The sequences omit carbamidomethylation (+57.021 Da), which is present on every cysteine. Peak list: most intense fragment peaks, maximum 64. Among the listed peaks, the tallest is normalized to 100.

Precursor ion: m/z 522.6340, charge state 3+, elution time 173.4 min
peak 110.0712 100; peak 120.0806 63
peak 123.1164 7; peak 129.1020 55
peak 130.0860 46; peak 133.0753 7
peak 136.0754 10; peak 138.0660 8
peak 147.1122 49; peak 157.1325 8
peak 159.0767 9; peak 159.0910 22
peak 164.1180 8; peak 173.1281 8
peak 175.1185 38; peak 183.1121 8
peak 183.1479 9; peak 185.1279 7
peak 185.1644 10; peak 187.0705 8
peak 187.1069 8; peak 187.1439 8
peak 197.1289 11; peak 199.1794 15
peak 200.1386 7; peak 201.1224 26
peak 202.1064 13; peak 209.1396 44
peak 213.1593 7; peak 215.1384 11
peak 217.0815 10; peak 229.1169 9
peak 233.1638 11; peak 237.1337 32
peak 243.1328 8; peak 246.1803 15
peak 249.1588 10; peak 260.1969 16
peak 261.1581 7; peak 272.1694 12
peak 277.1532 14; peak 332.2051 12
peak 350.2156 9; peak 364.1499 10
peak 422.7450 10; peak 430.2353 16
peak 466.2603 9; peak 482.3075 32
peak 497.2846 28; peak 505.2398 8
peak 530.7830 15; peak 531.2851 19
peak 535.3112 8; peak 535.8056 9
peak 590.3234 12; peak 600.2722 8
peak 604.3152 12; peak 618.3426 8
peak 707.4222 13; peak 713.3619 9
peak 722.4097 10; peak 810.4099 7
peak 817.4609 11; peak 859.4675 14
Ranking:
- HVLFPLHSEFVIK	high
Modified residues: none
Elemental formula: C77H116N18O17
Share of listed intensity explained: 61%
Backbone bonds with an ion: 10 of 12
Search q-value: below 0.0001
Source protein: Tyrosine--tRNA ligase, cytoplasmic (yars1, Q6TGS6)
Location: 266-278
Organism: Danio rerio
Order taken from the database: H1-V2, P5-L6
Assigned peaks:
peak 110.0712 100 imm. H; peak 120.0806 63 imm. F
peak 123.1164 7 unknown; peak 129.1020 55 y1-H2O+
peak 130.0860 46 y1-NH3+; peak 133.0753 7 unknown
peak 136.0754 10 unknown; peak 138.0660 8 unknown
peak 147.1122 49 y1+; peak 157.1325 8 unknown
peak 159.0767 9 unknown; peak 159.0910 22 unknown
peak 164.1180 8 unknown; peak 173.1281 8 unknown
peak 175.1185 38 unknown; peak 183.1121 8 unknown
peak 183.1479 9 unknown; peak 185.1279 7 unknown
peak 185.1644 10 VL-CO internal; peak 187.0705 8 unknown
peak 187.1069 8 unknown; peak 187.1439 8 unknown
peak 197.1289 11 unknown; peak 199.1794 15 unknown
peak 200.1386 7 unknown; peak 201.1224 26 unknown
peak 202.1064 13 unknown; peak 209.1396 44 a2+
peak 213.1593 7 VL internal; peak 215.1384 11 unknown
peak 217.0815 10 SE internal; peak 229.1169 9 unknown
peak 233.1638 11 LF-CO internal; peak 237.1337 32 b2+
peak 243.1328 8 unknown; peak 246.1803 15 unknown
peak 249.1588 10 unknown; peak 260.1969 16 y2+
peak 261.1581 7 LF internal; peak 272.1694 12 unknown
peak 277.1532 14 unknown; peak 332.2051 12 b3-H2O+
peak 350.2156 9 b3+; peak 364.1499 10 SEF internal
peak 422.7450 10 b7++; peak 430.2353 16 y7++
peak 466.2603 9 b8++; peak 482.3075 32 unknown
peak 497.2846 28 b4+; peak 505.2398 8 unknown
peak 530.7830 15 b9++; peak 531.2851 19 b9++ isotope
peak 535.3112 8 y9++; peak 535.8056 9 unknown
peak 590.3234 12 unknown; peak 600.2722 8 unknown
peak 604.3152 12 b10++; peak 618.3426 8 y5-NH3+
peak 707.4222 13 b6+; peak 713.3619 9 unknown
peak 722.4097 10 y6+; peak 810.4099 7 unknown
peak 817.4609 11 unknown; peak 859.4675 14 y7+

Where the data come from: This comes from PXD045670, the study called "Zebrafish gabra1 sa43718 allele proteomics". The sample analysed here came from Danio rerio. The sample: material: whole brain homogenate. The sample was digested using trypsin. Acquisition was done on Q Exactive.